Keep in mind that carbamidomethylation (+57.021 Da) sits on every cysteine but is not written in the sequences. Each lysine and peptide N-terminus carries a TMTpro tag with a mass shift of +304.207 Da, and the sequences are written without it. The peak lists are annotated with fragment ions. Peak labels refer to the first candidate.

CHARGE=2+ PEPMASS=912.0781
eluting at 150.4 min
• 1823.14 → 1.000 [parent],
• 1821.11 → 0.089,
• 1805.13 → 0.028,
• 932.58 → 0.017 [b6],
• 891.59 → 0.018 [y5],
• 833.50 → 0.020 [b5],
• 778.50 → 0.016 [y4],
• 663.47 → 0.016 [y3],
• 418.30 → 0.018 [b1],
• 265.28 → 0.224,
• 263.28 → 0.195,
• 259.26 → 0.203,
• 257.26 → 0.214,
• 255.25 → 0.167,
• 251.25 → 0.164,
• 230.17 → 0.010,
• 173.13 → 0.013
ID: ITNSLVLDVIK
Conf.: 0.90
Calculated mass: 1822.1425 Da | Explained intensity: 46% | Cleavages seen: 5 of 10 | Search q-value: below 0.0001

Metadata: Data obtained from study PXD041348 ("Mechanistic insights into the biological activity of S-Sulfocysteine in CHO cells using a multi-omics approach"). Sample from Cricetulus griseus. Protease used: trypsin. Data were collected on timsTOF Pro.